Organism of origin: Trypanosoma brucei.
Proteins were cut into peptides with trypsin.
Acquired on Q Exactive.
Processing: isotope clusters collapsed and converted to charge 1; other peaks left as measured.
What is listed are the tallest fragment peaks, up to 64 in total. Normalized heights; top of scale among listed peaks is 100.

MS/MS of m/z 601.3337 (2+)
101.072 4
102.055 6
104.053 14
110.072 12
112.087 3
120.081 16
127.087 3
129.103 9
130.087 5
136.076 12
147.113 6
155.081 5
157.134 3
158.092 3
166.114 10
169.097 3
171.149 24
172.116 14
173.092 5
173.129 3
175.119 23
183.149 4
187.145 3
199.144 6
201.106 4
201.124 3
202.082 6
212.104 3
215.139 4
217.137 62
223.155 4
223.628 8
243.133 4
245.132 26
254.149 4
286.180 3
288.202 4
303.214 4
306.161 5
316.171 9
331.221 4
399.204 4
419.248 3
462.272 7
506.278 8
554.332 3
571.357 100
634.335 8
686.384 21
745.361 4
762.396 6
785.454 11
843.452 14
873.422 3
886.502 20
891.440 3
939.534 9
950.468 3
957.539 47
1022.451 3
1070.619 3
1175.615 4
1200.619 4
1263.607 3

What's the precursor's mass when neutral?
Neutral mass: 1200.653 Da; formula: (m/z − 1.00728) × 2.

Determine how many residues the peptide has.
11 residues long.

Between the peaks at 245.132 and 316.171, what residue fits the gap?
Observed 71.039, residue mass 71.037, matched to alanine (A).

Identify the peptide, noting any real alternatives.
MLATVDPLSVR, very strong

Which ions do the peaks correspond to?
104.053 = immonium M; 112.087 = immonium R-NH3; 155.081 = internal AT-H2O; 158.092 = y1-NH3; 173.092 = internal AT; 173.129 = internal TV-CO; 175.119 = y1; 201.124 = internal TV; 217.137 = a2; 245.132 = b2; 286.180 = y5²⁺; 316.171 = b3; 399.204 = b4-H2O; 554.332 = y5-NH3; 571.357 = y5; 686.384 = y6; 785.454 = y7; 886.502 = y8; 939.534 = y9-H2O; 957.539 = y9; 1070.619 = y10

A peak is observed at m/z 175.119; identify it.
At m/z 175.119 the ion is y1, which denotes the last residue (R), charge 1+.

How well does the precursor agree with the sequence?
Computed m/z 601.3341, giving -0.7 ppm error.

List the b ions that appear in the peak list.
b2 and b3.

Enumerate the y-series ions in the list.
y1, y5, y6, y7, y8, y9 and y10.